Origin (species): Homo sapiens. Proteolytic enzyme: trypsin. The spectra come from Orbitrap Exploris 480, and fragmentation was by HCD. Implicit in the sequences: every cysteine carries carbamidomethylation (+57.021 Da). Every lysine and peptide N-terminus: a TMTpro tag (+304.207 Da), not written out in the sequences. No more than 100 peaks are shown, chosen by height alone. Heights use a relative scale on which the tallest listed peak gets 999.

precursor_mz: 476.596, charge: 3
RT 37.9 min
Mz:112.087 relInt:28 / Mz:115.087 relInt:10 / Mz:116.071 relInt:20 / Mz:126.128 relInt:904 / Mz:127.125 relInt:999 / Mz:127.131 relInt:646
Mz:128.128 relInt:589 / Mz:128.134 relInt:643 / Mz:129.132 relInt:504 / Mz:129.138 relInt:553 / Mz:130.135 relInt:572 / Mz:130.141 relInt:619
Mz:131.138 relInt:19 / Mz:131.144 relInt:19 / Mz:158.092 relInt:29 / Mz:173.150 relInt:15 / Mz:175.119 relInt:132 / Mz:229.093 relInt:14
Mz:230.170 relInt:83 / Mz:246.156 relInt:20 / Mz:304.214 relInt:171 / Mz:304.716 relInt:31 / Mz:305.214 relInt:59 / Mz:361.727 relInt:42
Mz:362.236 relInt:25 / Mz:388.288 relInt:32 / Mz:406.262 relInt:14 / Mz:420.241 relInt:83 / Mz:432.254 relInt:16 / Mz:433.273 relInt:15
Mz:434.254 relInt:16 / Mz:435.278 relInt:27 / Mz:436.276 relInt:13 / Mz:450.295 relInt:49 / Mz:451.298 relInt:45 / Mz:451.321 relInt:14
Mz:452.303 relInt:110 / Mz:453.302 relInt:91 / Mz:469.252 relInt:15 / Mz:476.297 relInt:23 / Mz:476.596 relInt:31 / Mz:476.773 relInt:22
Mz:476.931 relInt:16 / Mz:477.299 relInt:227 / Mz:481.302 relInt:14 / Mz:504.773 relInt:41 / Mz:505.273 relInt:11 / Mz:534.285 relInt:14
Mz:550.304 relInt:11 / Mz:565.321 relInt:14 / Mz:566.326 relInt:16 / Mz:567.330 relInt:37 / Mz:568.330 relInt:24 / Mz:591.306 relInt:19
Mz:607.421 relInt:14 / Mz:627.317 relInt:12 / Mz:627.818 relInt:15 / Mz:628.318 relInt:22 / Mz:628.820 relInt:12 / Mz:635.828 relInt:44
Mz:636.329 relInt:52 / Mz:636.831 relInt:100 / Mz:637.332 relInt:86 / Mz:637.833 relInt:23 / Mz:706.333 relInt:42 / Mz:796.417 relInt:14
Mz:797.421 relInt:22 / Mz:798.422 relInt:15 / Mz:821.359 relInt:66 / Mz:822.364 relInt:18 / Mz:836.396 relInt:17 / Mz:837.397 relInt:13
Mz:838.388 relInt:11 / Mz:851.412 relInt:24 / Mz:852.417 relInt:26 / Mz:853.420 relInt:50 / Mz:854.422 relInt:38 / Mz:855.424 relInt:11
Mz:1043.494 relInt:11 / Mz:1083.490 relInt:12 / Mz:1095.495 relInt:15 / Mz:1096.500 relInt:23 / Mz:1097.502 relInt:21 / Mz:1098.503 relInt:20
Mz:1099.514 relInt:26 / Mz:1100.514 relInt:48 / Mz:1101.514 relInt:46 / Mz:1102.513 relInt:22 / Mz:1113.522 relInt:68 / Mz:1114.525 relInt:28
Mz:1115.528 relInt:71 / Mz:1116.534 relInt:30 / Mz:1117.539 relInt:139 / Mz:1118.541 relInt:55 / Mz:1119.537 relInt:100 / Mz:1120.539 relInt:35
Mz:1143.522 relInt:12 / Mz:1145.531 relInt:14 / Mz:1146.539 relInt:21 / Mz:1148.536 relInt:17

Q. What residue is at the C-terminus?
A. Arginine, R.

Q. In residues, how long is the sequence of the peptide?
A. 7 residues long.

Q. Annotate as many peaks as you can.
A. 175.119 -> y1, 607.421 -> y2, 304.214 -> y2^2+, 361.727 -> y3^2+, 504.773 -> y6^2+, 420.241 -> b1, 534.285 -> b2, 591.306 -> b3, 706.333 -> b4, 821.359 -> b5, 158.092 -> y1-NH3, 476.596 -> precursor^3+, 112.087 -> Imm-R-NH3, 305.214 -> tag ion, 126.128 -> tag reporter, 127.125 -> tag reporter, 127.131 -> tag reporter, 128.128 -> tag reporter, 128.134 -> tag reporter, 129.132 -> tag reporter, 129.138 -> tag reporter, 130.135 -> tag reporter, 130.141 -> tag reporter, 131.138 -> tag reporter, 131.144 -> tag reporter, 304.716 -> y2^2+ M+1, 476.931 -> precursor^3+ M+1, 505.273 -> y6^2+ M+1, 822.364 -> b5 M+1

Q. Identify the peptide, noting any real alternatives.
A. DNGDDKR
Estimated confidence: 0.99

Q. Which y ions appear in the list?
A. y1, y2, y3 and y6.

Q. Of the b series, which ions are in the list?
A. b1, b2, b3, b4 and b5.

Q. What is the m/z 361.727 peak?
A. Identity of m/z 361.727: y3^2+ - the last 3 residues (DKR), charge 2+.